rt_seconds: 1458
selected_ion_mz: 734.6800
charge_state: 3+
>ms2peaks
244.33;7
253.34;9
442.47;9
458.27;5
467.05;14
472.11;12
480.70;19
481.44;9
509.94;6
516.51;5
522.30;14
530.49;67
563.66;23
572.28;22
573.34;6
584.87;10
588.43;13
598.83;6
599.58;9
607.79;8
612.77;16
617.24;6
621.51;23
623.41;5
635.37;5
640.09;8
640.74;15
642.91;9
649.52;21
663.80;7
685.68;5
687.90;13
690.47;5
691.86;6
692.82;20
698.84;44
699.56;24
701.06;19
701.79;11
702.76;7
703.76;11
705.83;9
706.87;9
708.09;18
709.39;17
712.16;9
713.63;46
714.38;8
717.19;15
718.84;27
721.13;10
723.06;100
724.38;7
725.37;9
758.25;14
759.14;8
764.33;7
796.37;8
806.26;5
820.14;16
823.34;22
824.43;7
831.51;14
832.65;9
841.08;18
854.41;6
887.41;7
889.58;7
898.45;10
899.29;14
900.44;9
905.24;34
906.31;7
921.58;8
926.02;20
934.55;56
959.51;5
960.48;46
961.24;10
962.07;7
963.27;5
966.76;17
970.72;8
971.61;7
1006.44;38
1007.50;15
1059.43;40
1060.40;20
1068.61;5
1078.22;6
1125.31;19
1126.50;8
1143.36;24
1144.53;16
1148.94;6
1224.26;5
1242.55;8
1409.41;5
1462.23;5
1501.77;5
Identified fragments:
701.06	y5
758.25	y6
905.24	y7
1006.44	y8
1143.36	y9
572.28	y9^2
1242.55	y10
690.47	y11^2
841.08	y14^2
898.45	y15^2
966.76	y16^2
522.30	b4
823.34	b7
960.48	b8
480.70	b8^2
1059.43	b9
530.49	b9^2
598.83	b10^2
649.52	b11^2
723.06	b12^2
1501.77	b13
820.14	b14^2
806.26	b7-NH3
713.63	b12-H2O^2
759.14	y6 isotope
824.43	b7 isotope
906.31	y7 isotope
1007.50	y8 isotope
1060.40	b9 isotope
1144.53	y9 isotope
Candidates:
1. LRHDVMAHVHTFGHC(cam)C(cam)PK - 99%
Modifications: carbamidomethylation on C15 and carbamidomethylation on C16; Chemical formula: C94H144N32O24S3; Error: -0.5 ppm; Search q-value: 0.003; Source protein: Adenylosuccinate lyase (ADSL, P30566); Measured neutral mass: 2201.018 Da; Order not shown by the fragments: L1-R2, V5-A7, C15-K18

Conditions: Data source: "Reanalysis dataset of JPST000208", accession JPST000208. This one is from Homo sapiens. Recorded for this sample: material: cultured cells; health: colorectal cancer; mixed cell lines: SW480 (non-metastatic) and SW620 (metastatic). Protease used: trypsin. Run on LTQ Orbitrap Velos. Low-resolution MS/MS; allow 0.5 m/z on fragment masses.